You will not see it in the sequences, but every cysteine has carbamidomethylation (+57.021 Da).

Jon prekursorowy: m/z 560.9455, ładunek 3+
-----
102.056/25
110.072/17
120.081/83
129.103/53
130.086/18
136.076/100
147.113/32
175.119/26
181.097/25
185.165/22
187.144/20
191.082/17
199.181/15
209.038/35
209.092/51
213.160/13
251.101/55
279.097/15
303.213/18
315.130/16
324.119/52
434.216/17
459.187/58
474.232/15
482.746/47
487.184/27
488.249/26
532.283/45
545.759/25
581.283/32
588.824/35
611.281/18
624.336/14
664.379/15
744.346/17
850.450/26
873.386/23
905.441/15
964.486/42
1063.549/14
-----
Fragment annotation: 102.056 [a1]; 120.081 [F immonium]; 129.103 [y1-H2O]; 130.086 [y1-NH3]; 136.076 [Y immonium]; 147.113 [y1]; 185.165 [internal LV-CO]; 209.092 [b2-H2O]; 213.160 [internal LV]; 251.101 [internal DY-CO]; 279.097 [internal DY]; 324.119 [b3-H2O]; 474.232 [y8-NH3 2+]; 482.746 [y8 2+]; 487.184 [b4-H2O]; 532.283 [y9 2+]; 588.824 [y10 2+]; 664.379 [y5]; 850.450 [y7]; 964.486 [y8]; 1063.549 [y9]
Proposed peptide: EPDYLVNGEFRVDK
Estimated probability: 90%
Modified residues: none
Molecular formula: C75H113N19O25
Monoisotopic mass: 1679.8155 Da
Error: -0.5 ppm
Share of listed intensity explained: 64%
Order taken from the database: E1-Y4, G8-E9, F10-D13

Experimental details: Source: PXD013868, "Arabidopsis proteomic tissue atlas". The sample material stems from Arabidopsis thaliana. The sample: strain: Columbia-0; genotype: wild type. The digest was prepared with trypsin. Acquisition details: instrument Q Exactive HF, fragmentation HCD.